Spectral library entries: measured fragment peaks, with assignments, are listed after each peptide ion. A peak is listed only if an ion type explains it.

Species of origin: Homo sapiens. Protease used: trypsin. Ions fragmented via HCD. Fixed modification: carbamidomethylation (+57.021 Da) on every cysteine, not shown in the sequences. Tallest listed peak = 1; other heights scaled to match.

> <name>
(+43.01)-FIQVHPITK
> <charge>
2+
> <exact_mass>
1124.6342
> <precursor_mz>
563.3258
mass/charge    rel_int        ion
84.0453        0.139          imm(Q-NH3)
84.0816        0.245          imm(K-NH3)
86.0973        1.000          imm(L/I)
101.0717       0.212          imm(Q)
101.1081       0.020          imm(K)
110.0720       0.305          imm(H)
120.0814       0.693          imm(F)
129.1027       0.389          y(1)-H2O
130.0867       0.140          y(1)-NH3
147.1130       0.228          y(1)
163.0869       0.688          a(1)
183.1495       0.069          internal PI-CO
191.0817       0.728          b(1)
200.1401       0.042          internal QV-CO
209.1397       0.038          internal VH-CO
211.1445       0.051          internal PI
228.1346       0.071          internal QV
230.1501       0.080          y(2)-H2O
235.1198       0.108          internal HP
237.1356       0.093          internal VH
242.1504       0.174          internal IQ
248.1609       0.340          y(2)
276.1706       0.017          a(2)
294.1819       0.015          internal PIT-H2O
304.1655       0.196          b(2)
312.1925       0.094          internal PIT
334.1874       0.014          internal VHP
341.2192       0.019          internal IQV
348.2031       0.042          internal HPI
361.2449       0.041          y(3)
365.1937       0.140          internal QVH
402.7405       0.109          y(7)-H2O^2+
403.2352       0.095          y(7)-NH3^2+
415.1978       0.049          b(3)-NH3
432.2238       0.064          b(3)
440.2871       0.038          y(4)-H2O
447.2710       0.014          internal VHPI
449.2526       0.039          internal HPIT
458.2977       0.818          y(4)
468.2878       0.039          y(8)^2+
478.2773       0.051          internal IQVH
577.3478       0.232          y(5)-H2O
595.3575       0.180          y(5)
668.3538       0.037          b(5)
694.4249       0.225          y(6)
804.4800       0.068          y(7)-H2O
805.4601       0.201          y(7)-NH3
822.4839       0.173          y(7)
935.5652       0.064          y(8)
END
Est. probability: 99%

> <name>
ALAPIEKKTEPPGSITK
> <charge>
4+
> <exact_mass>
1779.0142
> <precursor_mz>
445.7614
mass/charge    rel_int        ion
102.0556       0.088          imm(E)
116.0711       0.036          y(2)-NH3^2+
129.1026       0.452          y(1)-H2O
130.0865       0.142          y(1)-NH3
147.1131       0.221          y(1)
157.1339       1.000          a(2)
185.1288       0.395          b(2)
230.1505       0.050          y(2)-H2O
248.1606       0.115          y(2)
256.1661       0.055          b(3)
340.1880       0.052          internal PIE
350.2059       0.354          y(7)^2+
448.2762       0.045          y(4)
487.2888       0.036          y(5)-H2O
505.3000       0.122          y(5)
508.9602       0.612          y(14)^3+
532.6395       0.270          y(15)^3+
593.3465       0.053          y(11)^2+
602.3513       0.347          y(6)
648.8638       0.057          y(12)-H2O^2+
657.8682       0.097          y(12)^2+
699.4044       0.321          y(7)
714.4096       0.176          y(13)^2+
762.9380       0.125          y(14)^2+
763.4373       0.163          y(14)^2+ 13C
END
Est. probability: 99%

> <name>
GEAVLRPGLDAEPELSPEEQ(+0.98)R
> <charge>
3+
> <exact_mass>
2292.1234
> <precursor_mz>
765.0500
mass/charge    rel_int        ion
143.1179       0.087          internal AV-CO
155.0819       0.071          internal PG
159.0762       0.157          a(2)
171.1123       0.084          internal AV
173.1283       0.067          internal LS-CO
175.1184       0.059          y(1)
183.1122       0.033          internal LS-H2O
187.0711       0.218          b(2)
199.1071       0.175          internal EP-CO
201.1220       0.056          internal LS
227.1017       0.362          internal EP
258.1080       0.321          b(3)
304.1606       0.053          y(2)
340.1861       0.072          internal PEL
357.1783       0.055          b(4)
427.2177       0.081          internal PELS
534.2558       0.058          y(9)-H2O^2+
540.2886       0.055          b(11)^2+
543.2585       0.576          y(9)^2+
604.8147       0.159          b(12)^2+
626.3628       0.202          b(6)
659.2997       0.715          y(5)
746.3292       0.583          y(6)
859.4101       0.513          y(7)
903.4231       0.071          y(16)-H2O^2+
968.9831       0.148          y(17)^2+
988.4484       0.188          y(8)
1008.5523      0.071          b(10)
1068.4918      0.070          y(9)-NH3
1079.5872      0.075          b(11)
1085.5079      1.000          y(9)
1208.6213      0.966          b(12)
END
Est. probability: 99%